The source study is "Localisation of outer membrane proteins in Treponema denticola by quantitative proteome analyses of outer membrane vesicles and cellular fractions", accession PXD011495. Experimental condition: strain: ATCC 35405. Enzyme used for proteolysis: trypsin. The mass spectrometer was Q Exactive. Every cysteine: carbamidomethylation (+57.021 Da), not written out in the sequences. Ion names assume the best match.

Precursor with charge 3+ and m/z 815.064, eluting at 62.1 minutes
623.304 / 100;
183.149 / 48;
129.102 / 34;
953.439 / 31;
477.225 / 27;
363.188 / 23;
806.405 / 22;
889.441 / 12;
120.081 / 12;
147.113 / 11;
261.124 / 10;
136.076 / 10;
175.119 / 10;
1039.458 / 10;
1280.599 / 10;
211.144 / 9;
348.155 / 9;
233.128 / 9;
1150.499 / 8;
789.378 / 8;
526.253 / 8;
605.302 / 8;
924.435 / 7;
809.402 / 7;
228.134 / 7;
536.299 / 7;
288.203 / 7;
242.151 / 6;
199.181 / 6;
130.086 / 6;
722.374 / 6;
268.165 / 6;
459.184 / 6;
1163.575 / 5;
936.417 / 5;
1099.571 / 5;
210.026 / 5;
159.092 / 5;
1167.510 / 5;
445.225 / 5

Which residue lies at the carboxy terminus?
The residue is lysine (K).

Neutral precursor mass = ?
2442.170 Da, i.e. (m/z − 1.00728) × 3.

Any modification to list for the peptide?
Yes, the peptide is modified: oxidation on M8.

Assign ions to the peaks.
F immonium (120.081); y1-18 (129.102); y1-17 (130.086); Y immonium (136.076); y1 (147.113); int PI-28 (183.149); int PI (211.144); int PY-28 (233.128); int IQ (242.151); int PY (261.124); int PYS (348.155); y3 (363.188); b8^2 (477.225); y4 (526.253); y5-18 (605.302); y5 (623.304); y6 (722.374); b7-17 (789.378); b7 (806.405); y7 (809.402); b8-64 (889.441); y8 (924.435); b8-17 (936.417); b8 (953.439); y9 (1039.458); y10-17 (1150.499); b10 (1163.575); y10 (1167.510); y11 (1280.599)

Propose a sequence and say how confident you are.
- KLDTFSNM(ox)PIIQDDSVPYSEK (prob. 0.99)

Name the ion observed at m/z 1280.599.
At m/z 1280.599 the ion is y11, which denotes the last 11 residues (IQDDSVPYSEK), charge 1+.

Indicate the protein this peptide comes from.
Methyl-accepting chemotaxis protein, putative (TDE_1284, Q73N71), residues 77 to 97.

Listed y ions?
y1, y3, y4, y5, y6, y7, y8, y9, y10 and y11.